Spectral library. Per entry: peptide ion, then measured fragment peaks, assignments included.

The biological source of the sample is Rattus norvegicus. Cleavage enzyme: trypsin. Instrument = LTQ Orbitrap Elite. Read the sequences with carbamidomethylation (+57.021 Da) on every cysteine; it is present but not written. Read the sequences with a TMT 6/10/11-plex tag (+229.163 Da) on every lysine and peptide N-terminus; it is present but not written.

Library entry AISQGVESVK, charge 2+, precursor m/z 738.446
110.0711 (9)
120.0812 (3)
168.7397 (3)
173.1503 (4)
176.1602 (4)
186.1538 (5)
188.1601 (6)
229.1670 (3)
230.1702 (100) "cleaved tag"
248.1810 (7)
273.2124 (23) "a1"
301.2073 (61) "b1"
301.2432 (9)
329.2393 (4)
376.2758 (58) "y1"
386.2976 (14) "a2"
414.2914 (43) "b2"
429.0888 (6)
444.3004 (12)
444.5995 (8)
445.7931 (11)
473.3282 (6) "a3"
475.3447 (14) "y2"
501.3235 (21) "b3"
531.2979 (8)
548.3587 (4)
562.3763 (28) "y3"
601.3842 (7) "a4"
611.3702 (4) "b4-H2O"
612.3294 (4)
629.3826 (16) "b4"
632.3466 (5)
673.4094 (4) "y4-H2O"
686.4031 (19) "b5"
691.4178 (21) "y4"
705.3772 (5)
723.9399 (3)
729.4423 (7) "p-H2O 2+"
729.9355 (12) "p-NH3 2+"
743.4158 (3)
757.4818 (7) "a6"
785.4739 (16) "b6"
790.4875 (7) "y5"
845.5283 (7)
847.5085 (28) "y6"
914.5160 (21) "b7"
946.5778 (6)
958.5445 (5) "y7-NH3"
975.5745 (9) "y7"
983.5416 (5) "b8-H2O"
1001.5475 (17) "b8"
1062.5991 (32) "y8"
1072.6200 (3) "a9"
1100.6213 (8) "b9"
1118.6246 (3)
1148.6411 (4)
1174.5742 (3)
1175.6819 (11) "y9"
1246.7242 (10)
1300.7413 (5)
1303.7506 (6)
1317.7605 (23)
1318.7571 (41)
1320.7660 (35)
P(correct): 0.99